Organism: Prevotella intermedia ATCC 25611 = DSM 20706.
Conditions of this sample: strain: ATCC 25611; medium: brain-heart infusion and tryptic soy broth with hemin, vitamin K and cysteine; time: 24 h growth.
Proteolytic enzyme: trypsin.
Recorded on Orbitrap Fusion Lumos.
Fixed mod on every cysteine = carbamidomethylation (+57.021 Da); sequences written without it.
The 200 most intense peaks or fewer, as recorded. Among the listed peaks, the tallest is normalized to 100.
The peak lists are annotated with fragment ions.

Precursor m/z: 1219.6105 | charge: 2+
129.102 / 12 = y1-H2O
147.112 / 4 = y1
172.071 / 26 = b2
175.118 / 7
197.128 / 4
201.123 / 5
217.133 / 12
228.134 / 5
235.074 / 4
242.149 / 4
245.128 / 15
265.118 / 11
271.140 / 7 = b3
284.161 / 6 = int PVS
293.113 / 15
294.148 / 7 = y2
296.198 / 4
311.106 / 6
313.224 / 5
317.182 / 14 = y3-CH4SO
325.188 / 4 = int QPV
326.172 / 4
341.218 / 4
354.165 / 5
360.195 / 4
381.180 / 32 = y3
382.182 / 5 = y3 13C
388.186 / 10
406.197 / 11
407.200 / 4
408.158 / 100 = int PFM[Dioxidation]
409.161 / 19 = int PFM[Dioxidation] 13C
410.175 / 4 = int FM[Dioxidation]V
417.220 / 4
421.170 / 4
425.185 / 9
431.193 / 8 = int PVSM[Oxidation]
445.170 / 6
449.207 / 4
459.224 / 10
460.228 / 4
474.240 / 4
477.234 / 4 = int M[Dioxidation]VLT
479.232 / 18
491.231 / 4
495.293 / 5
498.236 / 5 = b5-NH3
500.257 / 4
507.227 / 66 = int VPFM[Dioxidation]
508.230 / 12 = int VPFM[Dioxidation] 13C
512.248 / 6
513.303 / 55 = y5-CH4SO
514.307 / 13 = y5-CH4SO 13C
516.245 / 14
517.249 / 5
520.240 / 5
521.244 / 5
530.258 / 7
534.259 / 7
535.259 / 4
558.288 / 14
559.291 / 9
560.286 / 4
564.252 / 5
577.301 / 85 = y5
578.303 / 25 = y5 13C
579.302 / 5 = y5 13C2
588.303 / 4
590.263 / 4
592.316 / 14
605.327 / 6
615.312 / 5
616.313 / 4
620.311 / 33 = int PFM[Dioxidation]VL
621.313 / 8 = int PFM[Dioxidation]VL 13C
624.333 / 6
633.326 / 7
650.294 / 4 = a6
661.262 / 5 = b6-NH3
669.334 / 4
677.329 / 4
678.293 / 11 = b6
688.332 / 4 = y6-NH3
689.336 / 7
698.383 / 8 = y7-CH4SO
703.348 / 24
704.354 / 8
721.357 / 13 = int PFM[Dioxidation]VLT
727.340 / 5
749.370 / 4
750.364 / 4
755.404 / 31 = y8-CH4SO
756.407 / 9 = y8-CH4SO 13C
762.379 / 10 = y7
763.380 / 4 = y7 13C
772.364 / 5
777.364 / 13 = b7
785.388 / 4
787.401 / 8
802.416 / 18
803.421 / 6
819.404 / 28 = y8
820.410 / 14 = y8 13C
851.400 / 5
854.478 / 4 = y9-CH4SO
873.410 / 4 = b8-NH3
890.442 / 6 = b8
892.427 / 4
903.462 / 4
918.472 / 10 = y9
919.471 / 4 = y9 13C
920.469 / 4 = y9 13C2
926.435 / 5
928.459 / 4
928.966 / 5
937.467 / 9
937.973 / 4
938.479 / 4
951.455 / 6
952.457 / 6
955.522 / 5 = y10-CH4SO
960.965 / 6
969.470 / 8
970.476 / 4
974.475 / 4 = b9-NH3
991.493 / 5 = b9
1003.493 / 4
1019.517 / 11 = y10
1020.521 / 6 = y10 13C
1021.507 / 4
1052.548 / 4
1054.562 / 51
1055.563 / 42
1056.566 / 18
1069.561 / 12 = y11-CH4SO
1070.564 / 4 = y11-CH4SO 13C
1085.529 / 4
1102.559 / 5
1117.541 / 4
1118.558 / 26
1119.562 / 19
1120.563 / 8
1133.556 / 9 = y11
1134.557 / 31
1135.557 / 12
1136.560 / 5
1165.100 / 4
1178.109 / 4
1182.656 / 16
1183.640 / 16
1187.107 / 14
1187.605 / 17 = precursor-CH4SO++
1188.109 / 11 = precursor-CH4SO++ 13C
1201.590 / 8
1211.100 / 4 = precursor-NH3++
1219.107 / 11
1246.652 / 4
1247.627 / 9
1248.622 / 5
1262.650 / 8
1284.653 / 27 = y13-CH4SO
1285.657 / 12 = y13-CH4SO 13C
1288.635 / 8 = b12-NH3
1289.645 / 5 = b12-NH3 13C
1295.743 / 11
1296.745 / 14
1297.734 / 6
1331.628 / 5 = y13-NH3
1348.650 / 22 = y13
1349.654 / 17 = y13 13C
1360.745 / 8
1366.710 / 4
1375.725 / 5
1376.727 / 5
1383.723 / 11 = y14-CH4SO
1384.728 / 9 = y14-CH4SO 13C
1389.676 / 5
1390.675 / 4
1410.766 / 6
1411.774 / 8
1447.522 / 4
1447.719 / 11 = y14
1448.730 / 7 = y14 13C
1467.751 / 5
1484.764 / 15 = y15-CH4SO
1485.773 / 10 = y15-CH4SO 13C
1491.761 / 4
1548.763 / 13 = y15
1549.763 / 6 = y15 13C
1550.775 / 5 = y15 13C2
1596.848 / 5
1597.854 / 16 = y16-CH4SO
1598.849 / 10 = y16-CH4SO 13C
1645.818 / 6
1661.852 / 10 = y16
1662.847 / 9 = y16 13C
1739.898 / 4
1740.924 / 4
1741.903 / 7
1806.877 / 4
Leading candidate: GNVPFM[Dioxidation]VLTVTNNTVGGQPVSM[Oxidation]K
Confidence in the match: probable, 90%
Mods: dioxidation on M6 and oxidation on M22 | Formula: C104H172N28O35S2 | Precursor error: +3.4 ppm | Intensity explained: 52% | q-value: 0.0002 | Order not fixed by the main ion series: G1-N2, P4-M6, T11-N12, G17-Q18, P19-V20